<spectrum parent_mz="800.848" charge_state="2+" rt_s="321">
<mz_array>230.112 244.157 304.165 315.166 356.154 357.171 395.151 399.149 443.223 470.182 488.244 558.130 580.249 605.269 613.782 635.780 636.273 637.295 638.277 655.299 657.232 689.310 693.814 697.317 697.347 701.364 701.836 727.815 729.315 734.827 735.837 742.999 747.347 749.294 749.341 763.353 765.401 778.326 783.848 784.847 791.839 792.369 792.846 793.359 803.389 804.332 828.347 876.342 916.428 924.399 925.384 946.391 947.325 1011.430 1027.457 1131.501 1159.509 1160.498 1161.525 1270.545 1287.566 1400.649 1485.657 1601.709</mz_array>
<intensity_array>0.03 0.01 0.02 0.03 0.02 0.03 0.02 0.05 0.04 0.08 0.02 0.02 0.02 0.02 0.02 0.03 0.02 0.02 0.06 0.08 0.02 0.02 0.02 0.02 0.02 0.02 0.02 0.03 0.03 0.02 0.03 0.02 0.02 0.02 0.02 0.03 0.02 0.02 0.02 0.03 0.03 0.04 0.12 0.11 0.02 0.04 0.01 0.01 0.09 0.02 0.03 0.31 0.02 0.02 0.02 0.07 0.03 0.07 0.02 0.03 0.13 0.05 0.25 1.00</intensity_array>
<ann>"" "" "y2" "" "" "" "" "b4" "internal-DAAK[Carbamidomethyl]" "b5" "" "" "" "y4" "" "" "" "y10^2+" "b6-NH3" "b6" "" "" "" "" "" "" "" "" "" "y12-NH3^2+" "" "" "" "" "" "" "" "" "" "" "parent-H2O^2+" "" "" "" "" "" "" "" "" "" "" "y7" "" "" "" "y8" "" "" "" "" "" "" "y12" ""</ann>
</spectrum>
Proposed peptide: DPDAAK[Carbamidomethyl]PEDWDER
Match confidence: fairly high, 90%
Molecular formula: C67H97N19O27; Matched intensity: 30%; Cleavages seen: 7 of 12; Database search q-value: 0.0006; Protein match: Calreticulin (Calr, P14211); Precursor neutral mass: 1599.681 Da

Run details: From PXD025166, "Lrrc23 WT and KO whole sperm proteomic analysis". Source organism: Mus musculus. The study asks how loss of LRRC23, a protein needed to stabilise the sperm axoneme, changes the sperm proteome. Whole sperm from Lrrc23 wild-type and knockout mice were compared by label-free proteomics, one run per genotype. Sperm lysed in 6 M urea, methanol-chloroform precipitation, Rapigest, DTT reduction, iodoacetamide alkylation, in-solution trypsin digestion, C18 tip cleanup; nanoLC C18 18-min gradient on timsTOF Pro, positive mode. Experimental condition: material: sperm; genotype: wild type; extract: urea lysate, trypsin digest. Digestion protease: trypsin. Spectra from timsTOF Pro.